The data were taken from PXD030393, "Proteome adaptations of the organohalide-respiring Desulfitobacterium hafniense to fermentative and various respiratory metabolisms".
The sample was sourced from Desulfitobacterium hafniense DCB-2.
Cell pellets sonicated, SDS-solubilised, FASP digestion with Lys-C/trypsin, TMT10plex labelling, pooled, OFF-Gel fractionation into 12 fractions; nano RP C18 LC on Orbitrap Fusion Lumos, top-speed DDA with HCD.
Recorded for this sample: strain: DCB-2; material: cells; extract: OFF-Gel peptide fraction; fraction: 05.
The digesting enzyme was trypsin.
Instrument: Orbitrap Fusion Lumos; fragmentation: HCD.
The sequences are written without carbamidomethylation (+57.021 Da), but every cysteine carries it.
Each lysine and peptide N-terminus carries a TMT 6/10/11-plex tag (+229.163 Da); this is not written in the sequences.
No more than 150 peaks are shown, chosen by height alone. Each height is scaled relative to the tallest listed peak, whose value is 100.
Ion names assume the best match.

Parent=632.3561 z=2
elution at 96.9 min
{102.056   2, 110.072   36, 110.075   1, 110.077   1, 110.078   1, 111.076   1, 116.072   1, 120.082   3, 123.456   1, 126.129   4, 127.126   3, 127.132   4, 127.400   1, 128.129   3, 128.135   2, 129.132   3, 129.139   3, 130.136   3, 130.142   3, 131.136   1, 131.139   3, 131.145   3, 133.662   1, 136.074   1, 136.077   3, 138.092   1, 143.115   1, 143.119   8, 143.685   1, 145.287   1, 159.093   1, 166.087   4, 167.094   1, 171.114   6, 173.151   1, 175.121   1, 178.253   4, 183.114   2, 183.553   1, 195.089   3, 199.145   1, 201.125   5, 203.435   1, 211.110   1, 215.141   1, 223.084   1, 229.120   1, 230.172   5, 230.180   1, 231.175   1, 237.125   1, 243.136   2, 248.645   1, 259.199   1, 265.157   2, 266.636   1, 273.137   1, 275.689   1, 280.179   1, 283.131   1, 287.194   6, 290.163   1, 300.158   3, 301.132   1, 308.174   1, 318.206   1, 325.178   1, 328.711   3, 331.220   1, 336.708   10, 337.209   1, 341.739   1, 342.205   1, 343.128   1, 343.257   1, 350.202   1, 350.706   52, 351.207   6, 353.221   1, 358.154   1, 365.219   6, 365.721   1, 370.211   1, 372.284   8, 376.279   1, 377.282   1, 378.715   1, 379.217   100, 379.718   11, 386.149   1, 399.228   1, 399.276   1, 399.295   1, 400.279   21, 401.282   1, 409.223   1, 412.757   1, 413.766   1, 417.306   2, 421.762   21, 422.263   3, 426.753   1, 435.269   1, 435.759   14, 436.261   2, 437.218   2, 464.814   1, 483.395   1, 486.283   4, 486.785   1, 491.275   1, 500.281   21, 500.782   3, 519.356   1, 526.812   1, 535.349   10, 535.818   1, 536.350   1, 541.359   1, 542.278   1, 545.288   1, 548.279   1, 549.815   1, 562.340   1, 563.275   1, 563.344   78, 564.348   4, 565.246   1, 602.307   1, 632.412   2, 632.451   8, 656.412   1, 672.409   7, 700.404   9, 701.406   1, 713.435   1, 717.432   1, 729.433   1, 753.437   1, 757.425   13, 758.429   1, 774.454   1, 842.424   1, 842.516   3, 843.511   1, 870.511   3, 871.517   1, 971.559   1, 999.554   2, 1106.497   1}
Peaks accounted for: b5^2+ at 379.217, b3 at 563.344, b4^2+ at 350.706, H immonium at 110.072, b7^2+ at 500.281, b2 at 400.279, b6^2+ at 435.759, b5 at 757.425, b5^2+ isotope at 379.718, a3 at 535.349, b4 at 700.404, a2 at 372.284, GL-CO internal at 143.119, a4 at 672.409, b4^2+ isotope at 351.207, b1 at 287.194, GL internal at 171.114, intact tag at 230.172, EV-CO internal at 201.125, b3 isotope at 564.348, tag reporter at 127.132, y1 at 166.087, tag reporter at 126.129, tag reporter at 131.145, HG internal at 195.089, tag reporter at 131.139, tag reporter at 129.139, tag reporter at 128.129, tag reporter at 127.126, a6 at 842.516, Y immonium at 136.077, tag reporter at 130.142, GLE internal at 300.158, b7^2+ isotope at 500.782, F immonium at 120.082, b6 at 870.511, tag reporter at 129.132, tag reporter at 130.136, tag reporter at 128.135, b7 at 999.554, b6^2+ isotope at 436.261, LE internal at 243.136, HGLE internal at 437.218, y2 at 265.157, E immonium at 102.056, b5-H2O^2+ at 370.211, b7-H2O^2+ at 491.275, b5 isotope at 758.429, HGL internal at 308.174, a7 at 971.559, EV internal at 229.120, a5 at 729.433, a1 at 259.199, LE-CO internal at 215.141, YH internal at 301.132, YHG internal at 358.154, b8^2+ at 549.815, b2 isotope at 401.282, HG-CO internal at 167.094, YH-CO internal at 273.137, b4 isotope at 701.406, EV-H2O internal at 211.110, b6 isotope at 871.517, b6-H2O^2+ at 426.753, a3 isotope at 536.350, intact tag isotope at 231.175, GLEV internal at 399.228, tag reporter at 131.136, LEV internal at 342.205
Sequence: GIYHGLEVF (firm, 99%)
Formula: C58[13C]4H91N12[15N]O15
Monoisotopic mass: 1262.6862 Da
Matched intensity: 84%
Cleavages seen: 8 of 8
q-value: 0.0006
Termini: one end was not made by the enzyme